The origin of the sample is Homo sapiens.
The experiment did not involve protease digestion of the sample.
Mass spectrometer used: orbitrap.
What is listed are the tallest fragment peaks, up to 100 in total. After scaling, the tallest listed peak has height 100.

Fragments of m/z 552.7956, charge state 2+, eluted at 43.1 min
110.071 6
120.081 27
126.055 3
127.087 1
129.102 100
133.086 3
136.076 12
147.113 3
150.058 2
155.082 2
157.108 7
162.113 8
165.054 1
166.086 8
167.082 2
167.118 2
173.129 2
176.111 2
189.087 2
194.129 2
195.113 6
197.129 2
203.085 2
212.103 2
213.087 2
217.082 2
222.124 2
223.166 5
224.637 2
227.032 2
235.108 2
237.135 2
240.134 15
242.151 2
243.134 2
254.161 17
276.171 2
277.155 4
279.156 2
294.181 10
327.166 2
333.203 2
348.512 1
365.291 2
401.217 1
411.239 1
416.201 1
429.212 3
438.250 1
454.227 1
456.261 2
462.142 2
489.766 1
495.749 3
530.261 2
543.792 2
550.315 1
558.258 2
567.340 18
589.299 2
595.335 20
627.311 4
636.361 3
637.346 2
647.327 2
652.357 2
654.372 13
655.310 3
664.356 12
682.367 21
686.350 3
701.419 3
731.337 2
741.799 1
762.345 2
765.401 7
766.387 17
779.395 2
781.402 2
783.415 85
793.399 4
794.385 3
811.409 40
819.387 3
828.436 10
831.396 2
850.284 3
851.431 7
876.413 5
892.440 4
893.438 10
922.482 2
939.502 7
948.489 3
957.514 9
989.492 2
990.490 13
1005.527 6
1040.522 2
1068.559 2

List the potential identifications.
#1 RPPPFSEKF	0.99

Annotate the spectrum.
imm. F at 120.081 | y(1) at 166.086 | b(4)²⁺ at 224.637 | b(2)-NH3 at 237.135 | b(2) at 254.161 | y(2)-H2O at 276.171 | y(2)-NH3 at 277.155 | y(2) at 294.181 | b(3)-H2O at 333.203 | int(PPFS) at 429.212 | parent-H2O²⁺ at 543.792 | int(PPFSE) at 558.258 | a(5) at 567.340 | int(PFSEK) at 589.299 | b(5) at 595.335 | a(6) at 654.372 | int(PPPFSE) at 655.310 | b(6)-H2O at 664.356 | b(6) at 682.367 | int(PPFSEK) at 686.350 | a(7) at 783.415 | b(7)-H2O at 793.399 | b(7)-NH3 at 794.385 | b(7) at 811.409 | y(7) at 851.431 | b(8)-NH3 at 922.482 | b(8) at 939.502 | y(8) at 948.489

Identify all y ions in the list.
y1, y2, y7 and y8.